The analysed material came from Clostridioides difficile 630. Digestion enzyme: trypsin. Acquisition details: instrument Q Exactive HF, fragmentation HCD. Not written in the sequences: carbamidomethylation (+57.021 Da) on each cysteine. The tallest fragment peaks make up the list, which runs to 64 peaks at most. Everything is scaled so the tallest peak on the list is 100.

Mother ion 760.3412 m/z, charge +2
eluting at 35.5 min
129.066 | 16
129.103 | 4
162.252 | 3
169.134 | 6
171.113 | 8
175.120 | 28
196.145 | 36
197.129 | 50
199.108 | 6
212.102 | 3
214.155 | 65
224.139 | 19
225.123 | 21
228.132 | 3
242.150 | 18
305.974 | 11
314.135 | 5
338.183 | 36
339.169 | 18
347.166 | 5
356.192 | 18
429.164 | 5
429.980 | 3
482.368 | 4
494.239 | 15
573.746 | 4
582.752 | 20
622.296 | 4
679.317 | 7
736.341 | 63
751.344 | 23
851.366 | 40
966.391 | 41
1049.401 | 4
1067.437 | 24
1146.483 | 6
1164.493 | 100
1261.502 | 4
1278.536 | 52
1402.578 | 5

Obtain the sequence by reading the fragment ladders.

A neutral mass of 1518.668 Da follows from the precursor at m/z 760.3412 with charge 2+.

Reading the y ions from the C-terminus, with water plus a proton (19.018) as the start:
y1 175.120: +156.102 = R
y3 347.166: +172.046 = possibly D + G (order not shown)
y4 494.239: +147.073 = F
y5 622.296: +128.057 = Q
y6 679.317: +57.021 = G
y7 736.341: +57.024 = G
y8 851.366: +115.025 = D
y9 966.391: +115.025 = D
y10 1067.437: +101.046 = T
y11 1164.493: +97.056 = P
y12 1278.536: +114.043 = N
Delta (MH+ - last y): 241.14 = possibly L/I + Q (order not shown)

The b series goes from the N-terminus, and its starting value is a proton (1.007):
b2 242.150: +241.143 = possibly L/I + Q (order not shown)
b3 356.192: +114.042 = N

Putting the steps together: <241.143>NPTDDGGQF<172.046>R. This is not a full sequence.

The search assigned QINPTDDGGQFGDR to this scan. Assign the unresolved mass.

Gap 241.143 -> QI (241.143)
Gap 172.046 -> GD (172.048)
Whole peptide: calculated 1518.670 Da, measured 1518.668.

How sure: 99%
Explained peaks: 171.113: int PT-CO, 175.120: y1+, 199.108: int PT, 212.102: int NP, 214.155: a2+, 224.139: b2-H2O+, 225.123: b2-NH3+, 228.132: int IN, 242.150: b2+, 314.135: int PTD, 338.183: b3-H2O+, 339.169: b3-NH3+, 347.166: y3+, 356.192: b3+, 429.164: int PTDD, 494.239: y4+, 573.746: y11-H2O++, 582.752: y11++, 622.296: y5+, 679.317: y6+, 736.341: y7+, 751.344: precursor-H2O++, 851.366: y8+, 966.391: y9+, 1067.437: y10+, 1146.483: y11-H2O+, 1164.493: y11+, 1261.502: y12-NH3+, 1278.536: y12+